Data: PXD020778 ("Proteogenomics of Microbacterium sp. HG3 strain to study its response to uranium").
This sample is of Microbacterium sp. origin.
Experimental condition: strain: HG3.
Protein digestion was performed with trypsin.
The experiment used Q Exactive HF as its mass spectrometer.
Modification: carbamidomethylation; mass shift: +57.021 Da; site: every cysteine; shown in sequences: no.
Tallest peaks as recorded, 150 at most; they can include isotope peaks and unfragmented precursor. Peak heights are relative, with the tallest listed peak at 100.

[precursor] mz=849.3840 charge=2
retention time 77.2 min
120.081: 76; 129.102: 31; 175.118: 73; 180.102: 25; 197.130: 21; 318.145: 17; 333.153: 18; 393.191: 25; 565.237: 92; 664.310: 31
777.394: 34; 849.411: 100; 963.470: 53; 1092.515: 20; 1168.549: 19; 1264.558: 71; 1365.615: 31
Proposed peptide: FGQTGDEWLVGDSMR 99%
Modifications: none
Molecular formula: C73H108N20O25S
Calculated monoisotopic mass: 1696.7515 Da
Measured neutral mass: 1696.753 Da
Order not fixed by the main ion series: F1-Q3, G5-D6, G11-D12, S13-M14
Annotated peaks: 120.081 is immonium F, 175.118 is y1, 333.153 is b3, 393.191 is y3, 565.237 is y5, 664.310 is y6, 777.394 is y7, 963.470 is y8, 1092.515 is y9, 1264.558 is y11, 1365.615 is y12